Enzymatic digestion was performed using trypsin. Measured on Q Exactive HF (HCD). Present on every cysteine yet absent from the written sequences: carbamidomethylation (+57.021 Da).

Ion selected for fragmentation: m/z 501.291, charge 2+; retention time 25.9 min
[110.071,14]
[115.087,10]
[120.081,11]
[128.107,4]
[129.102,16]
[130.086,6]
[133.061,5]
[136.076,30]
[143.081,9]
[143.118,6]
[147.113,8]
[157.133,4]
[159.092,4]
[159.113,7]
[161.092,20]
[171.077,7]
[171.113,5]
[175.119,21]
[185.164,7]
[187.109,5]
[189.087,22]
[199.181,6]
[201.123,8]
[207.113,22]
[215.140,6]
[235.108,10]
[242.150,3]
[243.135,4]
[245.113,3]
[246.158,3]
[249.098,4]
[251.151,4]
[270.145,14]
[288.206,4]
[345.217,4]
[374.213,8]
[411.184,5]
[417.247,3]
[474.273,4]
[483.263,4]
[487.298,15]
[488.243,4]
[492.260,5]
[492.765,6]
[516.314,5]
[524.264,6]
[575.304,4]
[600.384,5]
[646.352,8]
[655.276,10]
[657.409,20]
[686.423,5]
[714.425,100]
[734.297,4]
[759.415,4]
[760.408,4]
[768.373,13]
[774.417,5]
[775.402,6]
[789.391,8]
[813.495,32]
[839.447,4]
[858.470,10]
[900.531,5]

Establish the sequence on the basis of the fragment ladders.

The precursor is at m/z 501.291, its charge is 2+, and its neutral mass is 1000.567 Da.

Start at 19.018 (water plus a proton) and follow the y series from the C-terminus:
y1 175.119: +156.101 = R
y2 246.158: +71.039 = A
y3 374.213: +128.055 = Q
y4 487.298: +113.085 = L/I
y5 600.384: +113.086 = L/I
y6 657.409: +57.025 = G
y7 714.425: +57.016 = G
y8 813.495: +99.070 = V
y9 900.531: +87.036 = S
Delta (MH+ - last y): 101.04 = T

The matched peptide reads TSVGGLLQAR and has a calculated mass of 1000.567 Da. The steps do not tell L from I, so the letters chosen there are not shown by the ladders.

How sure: secure, 99%
Annotation: internal GL-CO at 143.118 | internal SV-CO at 159.113 | a2 at 161.092 | b2-H2O at 171.077 | internal GL at 171.113 | y1 at 175.119 | internal SV at 187.109 | b2 at 189.087 | internal LQ at 242.150 | y2 at 246.158 | b3-H2O at 270.145 | y3 at 374.213 | y4 at 487.298 | y5 at 600.384 | y6 at 657.409 | y7 at 714.425 | y8 at 813.495 | y9 at 900.531